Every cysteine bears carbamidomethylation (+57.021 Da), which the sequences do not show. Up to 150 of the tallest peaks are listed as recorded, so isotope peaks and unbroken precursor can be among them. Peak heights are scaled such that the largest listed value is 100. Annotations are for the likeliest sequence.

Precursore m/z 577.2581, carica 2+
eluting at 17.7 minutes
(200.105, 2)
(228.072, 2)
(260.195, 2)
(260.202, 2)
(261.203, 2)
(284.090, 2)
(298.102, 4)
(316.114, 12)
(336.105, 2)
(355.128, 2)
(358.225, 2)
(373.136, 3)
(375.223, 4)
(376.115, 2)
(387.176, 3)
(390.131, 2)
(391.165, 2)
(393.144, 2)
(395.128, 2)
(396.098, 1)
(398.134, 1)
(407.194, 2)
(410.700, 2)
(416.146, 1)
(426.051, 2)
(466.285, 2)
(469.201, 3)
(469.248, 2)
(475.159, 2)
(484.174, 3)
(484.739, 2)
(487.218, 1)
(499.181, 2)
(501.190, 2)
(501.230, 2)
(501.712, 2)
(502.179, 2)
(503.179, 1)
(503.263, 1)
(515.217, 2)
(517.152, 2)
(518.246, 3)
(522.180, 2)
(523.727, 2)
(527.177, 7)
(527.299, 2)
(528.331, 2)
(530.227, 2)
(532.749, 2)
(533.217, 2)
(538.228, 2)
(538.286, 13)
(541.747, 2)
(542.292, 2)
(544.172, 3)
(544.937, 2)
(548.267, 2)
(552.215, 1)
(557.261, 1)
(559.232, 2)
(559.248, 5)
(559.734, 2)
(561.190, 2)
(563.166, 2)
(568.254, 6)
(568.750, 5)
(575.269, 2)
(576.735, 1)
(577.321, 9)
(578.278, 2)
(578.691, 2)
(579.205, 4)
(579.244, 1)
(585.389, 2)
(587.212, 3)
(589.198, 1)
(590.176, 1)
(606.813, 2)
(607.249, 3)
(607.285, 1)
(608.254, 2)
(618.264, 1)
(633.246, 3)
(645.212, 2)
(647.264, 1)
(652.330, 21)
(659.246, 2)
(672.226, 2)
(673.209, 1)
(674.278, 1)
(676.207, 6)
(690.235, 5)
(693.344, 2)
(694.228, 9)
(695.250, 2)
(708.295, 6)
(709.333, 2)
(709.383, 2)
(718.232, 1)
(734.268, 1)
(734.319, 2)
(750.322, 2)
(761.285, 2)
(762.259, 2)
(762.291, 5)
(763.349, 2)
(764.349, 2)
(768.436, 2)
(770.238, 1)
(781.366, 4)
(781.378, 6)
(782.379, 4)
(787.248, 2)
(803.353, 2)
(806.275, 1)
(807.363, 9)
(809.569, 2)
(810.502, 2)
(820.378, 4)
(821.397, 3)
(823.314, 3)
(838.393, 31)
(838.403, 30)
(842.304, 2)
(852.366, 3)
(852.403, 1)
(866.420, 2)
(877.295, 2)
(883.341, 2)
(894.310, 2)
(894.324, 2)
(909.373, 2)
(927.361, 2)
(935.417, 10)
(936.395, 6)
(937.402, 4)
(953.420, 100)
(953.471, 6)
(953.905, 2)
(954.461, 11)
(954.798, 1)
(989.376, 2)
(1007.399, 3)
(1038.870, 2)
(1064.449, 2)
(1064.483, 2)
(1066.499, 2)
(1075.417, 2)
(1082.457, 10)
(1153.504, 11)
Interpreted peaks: y2 260.195 | b3-H2O 298.102 | b3 316.114 | b4-H2O 355.128 | b4 373.136 | y3 375.223 | y7-H2O^2+ 410.700 | b5-H2O 484.174 | b5 502.179 | ENYD internal 522.180 | y9-NH3^2+ 533.217 | y4 538.286 | parent-H2O^2+ 568.254 | y5 652.330 | b7-NH3 762.259 | y6-NH3 764.349 | y6 781.378 | y6 isotope 782.379 | y7-H2O 820.378 | y7 838.393 | b8-NH3 877.295 | b8 894.310 | y8-H2O 935.417 | y8-NH3 936.395 | y8-NH3 isotope 937.402 | y8 953.420 | b9-H2O 989.376 | b9 1007.399 | y9-H2O 1064.449 | y9 1082.457 | parent 1153.504
ID: AEDGENYDIK - 99%
Monoisotopic mass: 1152.4935 Da; Mass error: +7.1 ppm; Share of listed intensity explained: 47%; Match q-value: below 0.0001; Precursor neutral mass: 1152.502 Da; Residues whose order the peaks leave open: none

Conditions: This sample is of Homo sapiens origin. Sample details: strain: HEK293T; material: cell lysate; extract: TiO2 phosphopeptide enrichment. Protease for the digest: trypsin.